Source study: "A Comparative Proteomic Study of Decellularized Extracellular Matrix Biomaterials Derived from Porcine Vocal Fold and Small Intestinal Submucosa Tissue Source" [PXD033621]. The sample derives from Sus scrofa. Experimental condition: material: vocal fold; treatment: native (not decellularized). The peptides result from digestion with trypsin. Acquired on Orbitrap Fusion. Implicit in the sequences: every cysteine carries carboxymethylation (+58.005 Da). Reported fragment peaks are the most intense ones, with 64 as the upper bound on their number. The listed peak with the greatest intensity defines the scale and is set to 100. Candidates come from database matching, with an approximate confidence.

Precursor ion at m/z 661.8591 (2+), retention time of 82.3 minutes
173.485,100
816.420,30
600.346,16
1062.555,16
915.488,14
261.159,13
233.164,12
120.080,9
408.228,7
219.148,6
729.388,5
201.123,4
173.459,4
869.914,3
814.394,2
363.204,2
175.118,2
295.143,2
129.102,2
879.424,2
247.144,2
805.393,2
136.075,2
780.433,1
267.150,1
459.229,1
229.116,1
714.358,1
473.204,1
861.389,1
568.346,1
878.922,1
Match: LFFVSEPQSIR
Conf.: 0.99
PTMs: none | Calculated mass: 1321.7030 Da | Precursor mass error: +0.5 ppm | Share of listed intensity explained: 52% | Bonds covered: 6 of 10 | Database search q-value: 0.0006 | Protein: Titin (A0A480SN35)
Interpreted peaks: imm F 120.080; y1 175.118; int. SI 201.123; int. FV-CO 219.148; a2 233.164; int. FV 247.144; b2 261.159; int. FF-CO 267.150; int. FF 295.143; b3 408.228; y5 600.346; y6 729.388; y7 816.420; y8 915.488; y9 1062.555